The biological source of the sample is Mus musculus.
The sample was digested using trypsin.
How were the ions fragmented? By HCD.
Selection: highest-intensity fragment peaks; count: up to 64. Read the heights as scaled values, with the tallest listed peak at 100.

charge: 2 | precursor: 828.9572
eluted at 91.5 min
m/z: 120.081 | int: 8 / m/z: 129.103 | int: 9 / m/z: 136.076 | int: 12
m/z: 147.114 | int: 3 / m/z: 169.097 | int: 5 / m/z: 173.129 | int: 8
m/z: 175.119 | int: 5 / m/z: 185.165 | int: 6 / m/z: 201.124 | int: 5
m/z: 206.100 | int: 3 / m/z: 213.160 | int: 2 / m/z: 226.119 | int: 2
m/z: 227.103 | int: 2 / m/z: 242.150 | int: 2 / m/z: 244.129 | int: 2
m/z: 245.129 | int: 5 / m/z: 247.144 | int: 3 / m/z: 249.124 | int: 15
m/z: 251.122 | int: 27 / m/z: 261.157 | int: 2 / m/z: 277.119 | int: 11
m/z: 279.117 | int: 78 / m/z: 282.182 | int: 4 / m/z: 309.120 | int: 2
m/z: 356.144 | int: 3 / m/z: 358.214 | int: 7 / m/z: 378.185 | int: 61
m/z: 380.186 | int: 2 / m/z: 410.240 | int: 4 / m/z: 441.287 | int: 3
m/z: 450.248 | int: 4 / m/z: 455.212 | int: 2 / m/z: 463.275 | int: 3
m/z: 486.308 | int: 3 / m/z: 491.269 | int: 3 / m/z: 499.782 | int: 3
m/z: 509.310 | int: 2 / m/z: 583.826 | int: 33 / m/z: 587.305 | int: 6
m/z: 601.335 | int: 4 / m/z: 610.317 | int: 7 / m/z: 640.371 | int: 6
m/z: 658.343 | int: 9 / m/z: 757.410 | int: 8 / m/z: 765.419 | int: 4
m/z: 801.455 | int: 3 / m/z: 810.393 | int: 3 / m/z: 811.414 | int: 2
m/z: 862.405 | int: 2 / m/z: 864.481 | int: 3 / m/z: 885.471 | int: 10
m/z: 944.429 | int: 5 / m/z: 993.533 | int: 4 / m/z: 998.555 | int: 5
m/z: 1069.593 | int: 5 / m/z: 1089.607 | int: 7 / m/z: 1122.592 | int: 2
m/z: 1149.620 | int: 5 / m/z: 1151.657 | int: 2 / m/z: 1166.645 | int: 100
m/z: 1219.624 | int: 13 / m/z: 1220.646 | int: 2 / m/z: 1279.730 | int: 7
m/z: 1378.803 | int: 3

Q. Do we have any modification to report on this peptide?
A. Nope.

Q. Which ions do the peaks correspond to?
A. 175.119 (y1), 450.248 (y3), 587.305 (y4), 658.343 (y5), 757.410 (y6), 885.471 (y7), 998.555 (y8), 499.782 (y8++), 1069.593 (y9), 1166.645 (y10), 583.826 (y10++), 1279.730 (y11), 640.371 (y11++), 1378.803 (y12), 279.117 (b2), 378.185 (b3), 491.269 (b4), 1149.620 (y10-NH3), 251.122 (a2), 463.275 (a4), 169.097 (int. PA), 185.165 (int. VI-CO), 213.160 (int. VI), 242.150 (int. LQ), 247.144 (int. FV), 282.182 (int. IPA), 410.240 (int. PALQ), 509.310 (int. PALQV), 120.081 (immonium F)

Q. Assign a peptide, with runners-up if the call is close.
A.
1. MFVIPALQVAHFQR [0.99]

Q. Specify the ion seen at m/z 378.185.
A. That peak, m/z 378.185, is b3: the first 3 residues (MFV), charge 1+.